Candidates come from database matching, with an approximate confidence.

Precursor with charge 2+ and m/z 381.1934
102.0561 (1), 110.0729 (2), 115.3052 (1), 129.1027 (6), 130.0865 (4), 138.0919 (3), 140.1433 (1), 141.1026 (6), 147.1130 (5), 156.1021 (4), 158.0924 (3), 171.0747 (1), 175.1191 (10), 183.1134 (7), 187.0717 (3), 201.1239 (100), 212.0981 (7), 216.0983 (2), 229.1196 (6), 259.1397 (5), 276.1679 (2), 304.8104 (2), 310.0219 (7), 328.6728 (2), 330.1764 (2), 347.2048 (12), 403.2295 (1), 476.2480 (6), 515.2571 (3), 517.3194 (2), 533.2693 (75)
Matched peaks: {"175.1191": "y1", "276.1679": "y2", "347.2048": "y3", "476.2480": "y4", "533.2693": "y5", "229.1196": "b2", "158.0924": "y1-NH3", "259.1397": "y2-NH3", "330.1764": "y3-NH3", "515.2571": "y5-H2O", "201.1239": "a2", "187.0717": "GE internal", "102.0561": "imm(E)"}
Top candidate: DLGEATR
Match probability: 0.99
PTMs: none; Explained intensity: 78%; Bond coverage: 5 of 6; Source protein: Pyridoxal 5'-phosphate synthase subunit PdxS (pdxS, P37527); Organism: Bacillus subtilis

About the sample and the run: Origin (species): Bacillus subtilis subsp. subtilis str. 168. Recorded for this sample: strain: 168. The protease here was trypsin. What were the spectra measured on? Q Exactive.